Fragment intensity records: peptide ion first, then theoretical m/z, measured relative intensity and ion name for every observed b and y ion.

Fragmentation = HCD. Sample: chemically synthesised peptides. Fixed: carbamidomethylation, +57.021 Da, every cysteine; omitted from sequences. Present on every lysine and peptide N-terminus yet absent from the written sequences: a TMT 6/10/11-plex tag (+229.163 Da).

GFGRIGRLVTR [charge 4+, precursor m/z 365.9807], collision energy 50
175.119 | 75 <y1>
276.167 | 29 <y2>
287.192 | 100 <b1>
324.195 | 15 <b4 2+>
325.201 | 3 <b7 3+>
351.224 | 5 <y6 2+>
375.235 | 22 <y3>
392.244 | 2 <y10 3+>
407.767 | 3 <y7 2+>
409.248 | 6 <b6 2+>
434.260 | 19 <b2>
488.319 | 12 <y4>
491.282 | 11 <b3>
817.488 | 2 <b6>

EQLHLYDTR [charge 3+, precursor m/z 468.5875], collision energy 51
175.119 | 38 <y1>
276.167 | 80 <y2>
359.213 | 95 <b1>
391.194 | 2 <y3>
487.271 | 100 <b2>
554.257 | 2 <y4>
600.355 | 15 <b3>
667.341 | 2 <y5>

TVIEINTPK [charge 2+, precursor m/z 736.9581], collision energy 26
331.218 | 34 <b1>
376.276 | 13 <y1>
430.286 | 52 <b2>
473.328 | 100 <y2>
543.370 | 47 <b3>
574.376 | 29 <y3>
672.413 | 57 <b4>
688.419 | 44 <y4>
785.497 | 37 <b5>
801.503 | 34 <y5>
899.540 | 31 <b6>
930.546 | 46 <y6>
1000.588 | 37 <b7>
1043.630 | 33 <y7>
1142.698 | 19 <y8>

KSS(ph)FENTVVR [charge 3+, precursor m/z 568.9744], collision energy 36
175.119 | 100 <y1>
274.187 | 8 <y2>
294.218 | 21 <b1 2+>
337.734 | 16 <b2 2+>
373.256 | 4 <y3>
474.303 | 6 <y4>
559.288 | 9 <b5 2+>
588.346 | 29 <y5>
616.310 | 8 <b6 2+>
864.457 | 18 <y7>

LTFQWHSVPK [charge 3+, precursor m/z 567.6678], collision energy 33
237.168 | 1 <y2 2+>
343.254 | 3 <b1>
376.276 | 8 <y1>
398.748 | 9 <y5 2+>
444.302 | 3 <b2>
473.328 | 100 <y2>
491.787 | 2 <y6 2+>
521.787 | 21 <b6 2+>
565.303 | 34 <b7 2+>
572.397 | 15 <y3>
591.370 | 6 <b3>
614.837 | 5 <b8 2+>
659.429 | 29 <y4>
719.429 | 28 <b4>
796.488 | 4 <y5>
905.508 | 18 <b5>

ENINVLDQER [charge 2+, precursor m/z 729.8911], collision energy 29
175.119 | 30 <y1>
359.213 | 19 <b1>
432.220 | 100 <y3>
473.256 | 11 <b2>
547.247 | 3 <y4>
586.340 | 13 <b3>
660.331 | 7 <y5>
700.383 | 18 <b4>
759.400 | 6 <y6>
799.451 | 27 <b5>
873.442 | 14 <y7>
912.535 | 22 <b6>
986.527 | 10 <y8>
1027.562 | 97 <b7>
1100.569 | 22 <y9>
1155.621 | 7 <b8>
1284.663 | 24 <b9>

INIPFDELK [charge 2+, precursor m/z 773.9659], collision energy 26
343.254 | 42 <b1>
376.276 | 21 <y1>
457.297 | 36 <b2>
489.279 | 4 <y6 2+>
489.360 | 17 <y2>
570.381 | 100 <b3>
618.402 | 51 <y3>
667.434 | 2 <b4>
733.429 | 5 <y4>
814.502 | 3 <b5>
880.498 | 4 <y5>
929.529 | 35 <b6>
977.551 | 97 <y6>
1058.572 | 9 <b7>
1090.635 | 6 <y7>
1171.656 | 6 <b8>
1204.677 | 21 <y8>

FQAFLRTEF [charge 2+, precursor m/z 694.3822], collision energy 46
166.086 | 13 <y1>
377.239 | 32 <b1>
396.177 | 2 <y3>
505.297 | 63 <b2>
552.278 | 6 <y4>
576.334 | 100 <b3>
665.362 | 8 <y5>
723.403 | 57 <b4>
812.430 | 6 <y6>
836.487 | 14 <b5>
883.467 | 8 <y7>
1011.526 | 10 <y8>

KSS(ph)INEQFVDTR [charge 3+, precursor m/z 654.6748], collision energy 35
175.119 | 13 <y1>
276.167 | 100 <y2>
294.218 | 3 <b1 2+>
337.734 | 3 <b2 2+>
391.194 | 2 <y3>
490.262 | 1 <y4>
534.796 | 4 <b5 2+>
587.428 | 2 <b1>
637.330 | 3 <y5>
663.347 | 4 <b7 2+>
736.881 | 2 <b8 2+>
765.389 | 3 <y6>
843.929 | 4 <b10 2+>
894.432 | 2 <y7>
1008.474 | 2 <y8>
1121.559 | 2 <y9>